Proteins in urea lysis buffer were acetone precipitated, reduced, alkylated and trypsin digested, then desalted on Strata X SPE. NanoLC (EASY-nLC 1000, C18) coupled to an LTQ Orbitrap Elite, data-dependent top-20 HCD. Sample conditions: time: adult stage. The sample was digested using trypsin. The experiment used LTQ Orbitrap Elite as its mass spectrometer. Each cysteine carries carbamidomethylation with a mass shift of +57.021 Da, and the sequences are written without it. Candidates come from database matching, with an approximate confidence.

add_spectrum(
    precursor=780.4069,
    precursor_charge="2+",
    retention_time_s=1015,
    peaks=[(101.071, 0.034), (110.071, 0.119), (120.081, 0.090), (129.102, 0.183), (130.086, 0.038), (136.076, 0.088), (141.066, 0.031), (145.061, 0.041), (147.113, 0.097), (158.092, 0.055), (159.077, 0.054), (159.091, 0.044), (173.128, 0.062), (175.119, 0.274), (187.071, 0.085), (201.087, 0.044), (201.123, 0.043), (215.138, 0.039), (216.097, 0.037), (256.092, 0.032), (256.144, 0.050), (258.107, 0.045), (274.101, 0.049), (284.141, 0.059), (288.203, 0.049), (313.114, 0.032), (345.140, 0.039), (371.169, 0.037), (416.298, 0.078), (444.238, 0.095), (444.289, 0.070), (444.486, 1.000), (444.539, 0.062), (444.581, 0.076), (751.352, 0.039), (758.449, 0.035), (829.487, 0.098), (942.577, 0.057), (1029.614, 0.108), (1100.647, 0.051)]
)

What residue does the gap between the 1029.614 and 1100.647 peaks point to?
The residue matching the gap of 71.033 is alanine (A), residue mass 71.037.

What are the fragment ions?
175.119 y1 | 288.203 y2 | 416.298 y3 | 758.449 y6 | 829.487 y7 | 942.577 y8 | 1029.614 y9 | 1100.647 y10 | 187.071 b2 | 274.101 b3 | 158.092 y1-NH3 | 256.092 b3-H2O | 313.114 b4-H2O | 159.077 a2 | 258.107 internal GEA | 345.140 internal SGEA

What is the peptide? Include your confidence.
1. ADSGEASIANLDKLR	99%

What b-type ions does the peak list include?
b2 and b3.

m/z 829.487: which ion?
You are looking at y7 at m/z 829.487, which corresponds to the last 7 residues (ANLDKLR), charge 1+.